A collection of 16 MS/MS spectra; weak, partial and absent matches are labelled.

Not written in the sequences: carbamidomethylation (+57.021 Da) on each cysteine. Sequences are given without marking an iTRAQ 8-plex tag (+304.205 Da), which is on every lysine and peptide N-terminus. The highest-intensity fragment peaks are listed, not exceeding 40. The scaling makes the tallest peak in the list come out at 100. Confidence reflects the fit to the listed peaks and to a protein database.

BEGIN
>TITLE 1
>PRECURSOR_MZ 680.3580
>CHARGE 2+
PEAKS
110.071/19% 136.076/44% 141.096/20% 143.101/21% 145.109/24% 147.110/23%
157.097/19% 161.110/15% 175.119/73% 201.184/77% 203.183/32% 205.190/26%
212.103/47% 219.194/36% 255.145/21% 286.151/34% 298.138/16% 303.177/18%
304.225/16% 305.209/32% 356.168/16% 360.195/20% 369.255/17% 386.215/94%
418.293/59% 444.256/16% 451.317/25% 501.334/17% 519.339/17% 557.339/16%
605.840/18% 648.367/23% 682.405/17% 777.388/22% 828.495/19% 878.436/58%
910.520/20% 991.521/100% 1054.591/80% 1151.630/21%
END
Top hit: LTYLDM(+15.99)QR [80%]
Peaks accounted for:
136.076,immonium Y
175.119,y1
286.151,y2-NH3
303.177,y2
305.209,tag ion
386.215,y3-CH4SO
418.293,b1
501.334,b2-H2O
519.339,b2
648.367,parent-CH4SO++
682.405,b3
777.388,y6-CH4SO
878.436,y7-CH4SO
910.520,b5

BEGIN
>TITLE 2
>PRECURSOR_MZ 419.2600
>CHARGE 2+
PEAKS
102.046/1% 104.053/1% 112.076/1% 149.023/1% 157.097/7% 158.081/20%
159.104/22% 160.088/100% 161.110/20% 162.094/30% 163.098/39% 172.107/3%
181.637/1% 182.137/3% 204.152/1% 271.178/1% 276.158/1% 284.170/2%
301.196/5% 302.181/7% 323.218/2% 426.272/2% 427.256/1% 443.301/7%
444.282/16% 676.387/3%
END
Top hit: none found

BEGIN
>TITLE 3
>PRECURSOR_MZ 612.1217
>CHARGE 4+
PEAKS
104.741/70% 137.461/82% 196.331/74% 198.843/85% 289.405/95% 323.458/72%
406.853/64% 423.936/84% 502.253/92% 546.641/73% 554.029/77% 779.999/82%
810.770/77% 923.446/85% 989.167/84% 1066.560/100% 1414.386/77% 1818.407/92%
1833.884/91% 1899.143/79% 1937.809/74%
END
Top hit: no reliable match

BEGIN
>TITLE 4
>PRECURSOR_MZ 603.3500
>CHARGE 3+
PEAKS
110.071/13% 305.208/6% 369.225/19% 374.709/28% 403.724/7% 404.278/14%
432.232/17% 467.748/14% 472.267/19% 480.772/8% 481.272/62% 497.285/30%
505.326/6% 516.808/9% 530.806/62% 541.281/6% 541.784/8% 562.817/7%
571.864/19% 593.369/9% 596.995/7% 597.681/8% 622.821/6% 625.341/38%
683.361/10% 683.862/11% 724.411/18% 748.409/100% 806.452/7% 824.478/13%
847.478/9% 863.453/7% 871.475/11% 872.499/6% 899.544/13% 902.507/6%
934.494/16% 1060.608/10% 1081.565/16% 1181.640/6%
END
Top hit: unassigned

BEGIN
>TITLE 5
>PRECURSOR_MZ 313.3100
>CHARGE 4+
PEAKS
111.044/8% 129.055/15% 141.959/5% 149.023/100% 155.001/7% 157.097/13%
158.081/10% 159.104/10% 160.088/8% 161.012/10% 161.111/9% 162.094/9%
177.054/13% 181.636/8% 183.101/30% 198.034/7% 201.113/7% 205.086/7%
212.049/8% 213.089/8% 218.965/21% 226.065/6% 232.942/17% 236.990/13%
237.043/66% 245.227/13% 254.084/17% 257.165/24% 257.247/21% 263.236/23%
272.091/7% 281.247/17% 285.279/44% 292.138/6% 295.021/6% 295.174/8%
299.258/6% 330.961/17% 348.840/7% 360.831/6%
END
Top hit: none found

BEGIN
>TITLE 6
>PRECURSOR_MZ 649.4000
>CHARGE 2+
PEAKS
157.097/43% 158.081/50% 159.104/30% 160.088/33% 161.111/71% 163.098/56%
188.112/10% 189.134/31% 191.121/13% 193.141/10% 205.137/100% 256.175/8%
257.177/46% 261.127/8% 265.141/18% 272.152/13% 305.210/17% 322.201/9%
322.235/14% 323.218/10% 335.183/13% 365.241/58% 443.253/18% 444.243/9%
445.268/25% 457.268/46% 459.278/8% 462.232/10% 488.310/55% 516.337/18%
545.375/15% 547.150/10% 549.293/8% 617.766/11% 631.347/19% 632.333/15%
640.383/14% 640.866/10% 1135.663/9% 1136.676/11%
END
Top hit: unknown

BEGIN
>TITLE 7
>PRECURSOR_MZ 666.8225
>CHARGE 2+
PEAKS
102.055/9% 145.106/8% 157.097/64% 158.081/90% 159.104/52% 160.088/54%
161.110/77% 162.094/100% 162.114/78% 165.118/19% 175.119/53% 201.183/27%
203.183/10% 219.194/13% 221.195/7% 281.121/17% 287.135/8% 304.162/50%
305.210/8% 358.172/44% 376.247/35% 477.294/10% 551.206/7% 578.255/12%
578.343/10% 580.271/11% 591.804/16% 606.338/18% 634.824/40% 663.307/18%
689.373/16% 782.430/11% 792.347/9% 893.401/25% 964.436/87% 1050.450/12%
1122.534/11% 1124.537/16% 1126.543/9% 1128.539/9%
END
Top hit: ATEM(+15.99)FEER [90%]
Elemental formula: C49[13C]7H89N14[15N]O20S; Bond coverage: 6 of 7; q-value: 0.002; Order taken from the database: F5-E6
Peaks accounted for:
102.055,immonium E
175.119,y1
287.135,y2-NH3
304.162,y2
305.210,tag ion
376.247,b1
477.294,b2
578.343,a3
580.271,y4
606.338,b3
634.824,parent-CH4SO++
663.307,y5-CH4SO
689.373,b4-CH4SO
792.347,y6-CH4SO
893.401,y7-CH4SO

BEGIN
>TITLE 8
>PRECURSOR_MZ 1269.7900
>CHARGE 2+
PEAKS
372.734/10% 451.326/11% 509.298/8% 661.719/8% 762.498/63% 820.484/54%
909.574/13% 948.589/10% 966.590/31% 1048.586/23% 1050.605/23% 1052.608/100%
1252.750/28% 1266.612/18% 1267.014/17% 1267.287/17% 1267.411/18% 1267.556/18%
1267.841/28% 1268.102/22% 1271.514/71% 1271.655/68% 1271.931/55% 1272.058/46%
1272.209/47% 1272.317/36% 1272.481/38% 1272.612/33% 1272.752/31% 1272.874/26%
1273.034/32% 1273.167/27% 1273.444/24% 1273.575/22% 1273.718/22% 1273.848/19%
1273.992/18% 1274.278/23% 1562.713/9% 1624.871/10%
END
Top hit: unassigned

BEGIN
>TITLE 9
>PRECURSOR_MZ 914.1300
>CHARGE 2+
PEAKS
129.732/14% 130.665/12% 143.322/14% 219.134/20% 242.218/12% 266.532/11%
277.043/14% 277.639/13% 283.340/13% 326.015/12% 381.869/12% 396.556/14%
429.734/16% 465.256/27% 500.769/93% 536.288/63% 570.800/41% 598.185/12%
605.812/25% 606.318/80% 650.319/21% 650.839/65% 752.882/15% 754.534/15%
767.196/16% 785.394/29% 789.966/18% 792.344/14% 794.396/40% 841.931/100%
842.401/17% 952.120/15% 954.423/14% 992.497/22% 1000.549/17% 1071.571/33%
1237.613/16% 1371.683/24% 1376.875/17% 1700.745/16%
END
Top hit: unidentified

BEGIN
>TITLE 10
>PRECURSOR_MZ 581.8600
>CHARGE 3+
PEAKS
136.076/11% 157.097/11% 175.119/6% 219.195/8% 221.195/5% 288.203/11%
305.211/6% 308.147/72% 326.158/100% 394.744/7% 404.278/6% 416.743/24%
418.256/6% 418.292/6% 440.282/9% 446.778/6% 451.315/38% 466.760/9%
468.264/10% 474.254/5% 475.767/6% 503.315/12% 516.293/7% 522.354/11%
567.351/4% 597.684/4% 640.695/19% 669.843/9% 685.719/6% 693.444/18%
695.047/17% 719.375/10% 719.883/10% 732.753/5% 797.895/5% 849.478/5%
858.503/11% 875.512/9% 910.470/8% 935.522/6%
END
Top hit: unassigned

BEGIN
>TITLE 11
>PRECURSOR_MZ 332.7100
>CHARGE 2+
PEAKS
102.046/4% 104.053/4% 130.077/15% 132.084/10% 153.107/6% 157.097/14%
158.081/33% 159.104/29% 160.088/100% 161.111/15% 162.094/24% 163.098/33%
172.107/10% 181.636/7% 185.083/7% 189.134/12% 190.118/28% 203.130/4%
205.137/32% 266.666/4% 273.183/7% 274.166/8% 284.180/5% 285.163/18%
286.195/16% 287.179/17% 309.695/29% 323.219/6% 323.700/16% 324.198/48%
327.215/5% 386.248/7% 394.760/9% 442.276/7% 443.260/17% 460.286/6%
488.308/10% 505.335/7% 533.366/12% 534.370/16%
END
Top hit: unknown

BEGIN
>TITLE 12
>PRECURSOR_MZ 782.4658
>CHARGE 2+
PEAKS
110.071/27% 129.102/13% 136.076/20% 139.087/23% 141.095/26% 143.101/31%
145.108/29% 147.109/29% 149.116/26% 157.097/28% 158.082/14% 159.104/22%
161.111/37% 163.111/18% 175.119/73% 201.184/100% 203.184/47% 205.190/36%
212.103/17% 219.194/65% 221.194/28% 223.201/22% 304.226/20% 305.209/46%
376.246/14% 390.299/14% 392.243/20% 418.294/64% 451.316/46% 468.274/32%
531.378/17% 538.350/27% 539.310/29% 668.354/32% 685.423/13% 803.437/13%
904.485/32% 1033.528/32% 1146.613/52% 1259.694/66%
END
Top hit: LLETTQTVAQR [65%]
Peaks accounted for:
175.119,y1
390.299,a1
418.294,b1
531.378,b2
803.437,y7
904.485,y8
1033.528,y9
1146.613,y10

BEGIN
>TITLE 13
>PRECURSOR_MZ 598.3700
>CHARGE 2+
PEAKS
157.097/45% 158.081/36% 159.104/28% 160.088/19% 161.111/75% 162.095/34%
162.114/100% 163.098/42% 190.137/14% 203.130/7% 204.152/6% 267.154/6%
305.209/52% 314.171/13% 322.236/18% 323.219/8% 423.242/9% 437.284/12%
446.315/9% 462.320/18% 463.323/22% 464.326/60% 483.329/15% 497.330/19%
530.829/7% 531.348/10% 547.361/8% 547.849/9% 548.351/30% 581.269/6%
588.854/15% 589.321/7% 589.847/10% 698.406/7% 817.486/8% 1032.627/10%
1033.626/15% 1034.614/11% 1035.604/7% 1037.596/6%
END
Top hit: not identified

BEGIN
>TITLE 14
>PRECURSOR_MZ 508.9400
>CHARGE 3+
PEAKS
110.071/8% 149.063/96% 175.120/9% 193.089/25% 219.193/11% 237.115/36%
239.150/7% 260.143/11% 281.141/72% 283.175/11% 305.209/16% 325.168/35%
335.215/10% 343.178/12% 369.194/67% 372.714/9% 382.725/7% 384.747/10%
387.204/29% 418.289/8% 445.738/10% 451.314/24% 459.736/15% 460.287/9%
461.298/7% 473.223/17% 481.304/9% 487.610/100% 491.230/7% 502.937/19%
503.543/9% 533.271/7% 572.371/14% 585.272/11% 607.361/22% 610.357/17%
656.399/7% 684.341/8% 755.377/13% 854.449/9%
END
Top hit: LSM(+15.99)EHFLATR [45%]
Peaks accounted for:
110.071,immonium H
175.120,y1
372.714,y6++
418.289,b1
459.736,b5++
460.287,y4
487.610,parent-CH4SO+++
502.937,parent-H2O+++
533.271,b6++
607.361,y5

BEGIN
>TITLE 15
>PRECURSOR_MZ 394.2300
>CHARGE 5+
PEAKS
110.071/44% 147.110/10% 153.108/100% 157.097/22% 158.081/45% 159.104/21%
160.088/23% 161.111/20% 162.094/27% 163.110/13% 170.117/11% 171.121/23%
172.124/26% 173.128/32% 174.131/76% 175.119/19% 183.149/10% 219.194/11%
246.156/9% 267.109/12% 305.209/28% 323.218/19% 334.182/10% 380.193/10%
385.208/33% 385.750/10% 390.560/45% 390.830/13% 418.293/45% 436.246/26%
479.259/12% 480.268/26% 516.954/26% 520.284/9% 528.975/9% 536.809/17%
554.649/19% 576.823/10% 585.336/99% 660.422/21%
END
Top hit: no reliable match

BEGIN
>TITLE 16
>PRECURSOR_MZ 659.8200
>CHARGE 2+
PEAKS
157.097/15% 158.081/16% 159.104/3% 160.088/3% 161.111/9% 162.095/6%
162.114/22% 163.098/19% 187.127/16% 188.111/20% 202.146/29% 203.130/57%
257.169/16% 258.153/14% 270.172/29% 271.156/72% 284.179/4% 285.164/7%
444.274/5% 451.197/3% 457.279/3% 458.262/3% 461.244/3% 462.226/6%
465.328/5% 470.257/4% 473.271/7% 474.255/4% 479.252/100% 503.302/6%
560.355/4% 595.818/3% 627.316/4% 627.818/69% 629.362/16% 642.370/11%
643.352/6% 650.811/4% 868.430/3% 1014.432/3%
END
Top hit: unknown

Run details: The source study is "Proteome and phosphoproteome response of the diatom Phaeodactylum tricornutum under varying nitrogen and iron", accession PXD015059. Organism: Phaeodactylum tricornutum. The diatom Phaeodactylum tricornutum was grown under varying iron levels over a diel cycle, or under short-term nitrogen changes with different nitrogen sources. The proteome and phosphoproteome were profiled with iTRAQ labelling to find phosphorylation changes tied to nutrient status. The digest was prepared with trypsin. Spectra from LTQ Orbitrap Velos.